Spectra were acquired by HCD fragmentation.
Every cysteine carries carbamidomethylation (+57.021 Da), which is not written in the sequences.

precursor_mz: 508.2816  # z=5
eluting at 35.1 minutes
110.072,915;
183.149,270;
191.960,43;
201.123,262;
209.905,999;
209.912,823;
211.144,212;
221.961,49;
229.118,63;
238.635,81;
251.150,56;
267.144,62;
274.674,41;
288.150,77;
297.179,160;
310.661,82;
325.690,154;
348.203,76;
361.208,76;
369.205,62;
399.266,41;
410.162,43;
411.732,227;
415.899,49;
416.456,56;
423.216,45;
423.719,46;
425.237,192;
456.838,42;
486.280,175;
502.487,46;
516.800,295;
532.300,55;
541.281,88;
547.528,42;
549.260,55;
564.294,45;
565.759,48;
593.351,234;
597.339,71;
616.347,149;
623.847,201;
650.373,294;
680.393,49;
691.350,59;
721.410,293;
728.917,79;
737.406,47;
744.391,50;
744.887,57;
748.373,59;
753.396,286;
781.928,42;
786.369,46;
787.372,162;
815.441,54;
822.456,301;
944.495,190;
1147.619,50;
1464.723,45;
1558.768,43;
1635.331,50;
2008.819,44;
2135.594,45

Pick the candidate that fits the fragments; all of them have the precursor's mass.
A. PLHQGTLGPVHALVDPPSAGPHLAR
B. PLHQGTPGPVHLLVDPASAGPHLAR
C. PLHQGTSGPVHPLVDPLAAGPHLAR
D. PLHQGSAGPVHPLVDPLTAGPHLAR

D - PLHQGSAGPVHPLVDPLTAGPHLAR.

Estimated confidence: 99%
Matched peaks: 110.072 (Imm-H), 183.149 (a2), 211.144 (b2), 238.635 (b4²⁺), 251.150 (LH internal), 267.144 (b5²⁺), 297.179 (y5²⁺), 310.661 (b6²⁺), 325.690 (y6²⁺), 348.203 (b3), 361.208 (y7²⁺), 411.732 (y8²⁺), 423.216 (b9²⁺), 423.719 (b9²⁺+i), 425.237 (PLVD internal), 486.280 (y14³⁺), 516.800 (y10²⁺), 541.281 (b11²⁺), 593.351 (y5), 597.339 (y17³⁺), 616.347 (y18³⁺), 623.847 (y12²⁺), 650.373 (y6), 680.393 (y13²⁺), 691.350 (b7), 721.410 (y7), 728.917 (y14²⁺), 744.391 (b15-H2O²⁺), 744.887 (b15-NH3²⁺), 748.373 (b8), 753.396 (b15²⁺), 822.456 (y8), 944.495 (b10), 1147.619 (y11)